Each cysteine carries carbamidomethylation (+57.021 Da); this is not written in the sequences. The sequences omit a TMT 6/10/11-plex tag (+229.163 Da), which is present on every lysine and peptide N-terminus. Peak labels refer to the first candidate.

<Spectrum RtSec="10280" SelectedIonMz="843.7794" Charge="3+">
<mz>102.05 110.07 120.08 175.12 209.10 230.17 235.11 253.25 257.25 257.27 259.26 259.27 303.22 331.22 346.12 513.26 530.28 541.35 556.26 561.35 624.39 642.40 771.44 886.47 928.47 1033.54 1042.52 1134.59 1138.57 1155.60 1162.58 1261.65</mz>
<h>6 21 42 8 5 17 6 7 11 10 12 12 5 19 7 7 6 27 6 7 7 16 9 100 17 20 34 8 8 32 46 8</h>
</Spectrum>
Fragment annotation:
y1 175.12
y4 530.28
y9 928.47
y10 1042.52
y11 1155.60
b1 331.22
b3 541.35
b4 642.40
b5 771.44
b6 886.47
b7 1033.54
b8 1162.58
b9 1261.65
y4-NH3 513.26
y11-NH3 1138.57
b4-H2O 624.39
a1 303.22
a8 1134.59
int(HA) 209.10
int(TED) 346.12
int(PLTED) 556.26
imm(E) 102.05
imm(H) 110.07
imm(F) 120.08
intact tag 230.17
Best candidate: TPLTEDFEVIINGNGGLHAFR - very strong
PTMs: only the fixed ones | Chemical formula: C111[13C]4H178N29[15N]O34 | Matched intensity: 88% | Taxon: Mytilus galloprovincialis | Stretches of unproven order: P2-L3, G13-L17, H18-F20

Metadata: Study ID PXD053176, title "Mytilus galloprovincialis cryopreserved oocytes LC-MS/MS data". The sample was obtained from Mytilus galloprovincialis. Digestion enzyme: trypsin. Run on LTQ Orbitrap Elite.